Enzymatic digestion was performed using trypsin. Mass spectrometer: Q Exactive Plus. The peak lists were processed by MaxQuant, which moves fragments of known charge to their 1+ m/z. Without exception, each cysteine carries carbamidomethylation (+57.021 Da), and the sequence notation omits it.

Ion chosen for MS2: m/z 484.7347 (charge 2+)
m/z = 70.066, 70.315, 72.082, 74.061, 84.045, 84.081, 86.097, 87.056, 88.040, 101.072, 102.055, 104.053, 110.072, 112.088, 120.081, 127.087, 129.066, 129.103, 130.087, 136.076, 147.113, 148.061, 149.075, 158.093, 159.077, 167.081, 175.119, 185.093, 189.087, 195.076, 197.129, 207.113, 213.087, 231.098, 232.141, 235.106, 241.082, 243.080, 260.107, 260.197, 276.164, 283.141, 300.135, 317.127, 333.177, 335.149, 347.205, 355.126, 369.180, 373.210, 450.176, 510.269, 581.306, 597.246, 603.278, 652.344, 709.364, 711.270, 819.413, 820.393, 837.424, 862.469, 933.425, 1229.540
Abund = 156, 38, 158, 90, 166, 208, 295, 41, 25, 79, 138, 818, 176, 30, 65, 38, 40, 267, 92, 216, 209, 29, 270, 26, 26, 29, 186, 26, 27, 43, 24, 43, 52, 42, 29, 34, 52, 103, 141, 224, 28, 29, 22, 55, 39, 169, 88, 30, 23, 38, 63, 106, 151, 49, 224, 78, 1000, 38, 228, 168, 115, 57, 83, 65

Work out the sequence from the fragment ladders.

Precursor: m/z 484.7347; charge: 2+; neutral mass: 967.455 Da.

For the y series, read from the C-terminus and start from water plus a proton (19.018):
y1 175.119: +156.101 = R
y2 276.164: +101.045 = T
y3 347.205: +71.041 = A
y4 510.269: +163.064 = Y
y5 581.306: +71.037 = A
y6 652.344: +71.038 = A
y7 709.364: +57.020 = G
y8 837.424: +128.060 = Q
The gap from the last y ion to the whole peptide (MH+) is 131.04, which corresponds to M

The b ions, taken from the N-terminus, build up from a proton (1.007):
b2 260.107: +259.100 = maybe C(+57.02) + V, or M + Q; order not shown
b3 317.127: +57.020 = G

Answer: the peptide is MQGAAYATR, with calculated mass 967.455 Da.

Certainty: 0.99
Explained peaks: 74.061 = imm(T), 84.045 = imm(Q-NH3), 101.072 = imm(Q), 104.053 = imm(M), 112.088 = imm(R-NH3), 129.066 = int. GA, 136.076 = imm(Y), 158.093 = y1-NH3, 175.119 = y1, 207.113 = int. AY-CO, 235.106 = int. AY, 243.080 = b2-NH3, 260.107 = b2, 276.164 = y2, 317.127 = b3, 347.205 = y3, 510.269 = y4, 581.306 = y5, 652.344 = y6, 709.364 = y7, 819.413 = y8-H2O, 820.393 = y8-NH3, 837.424 = y8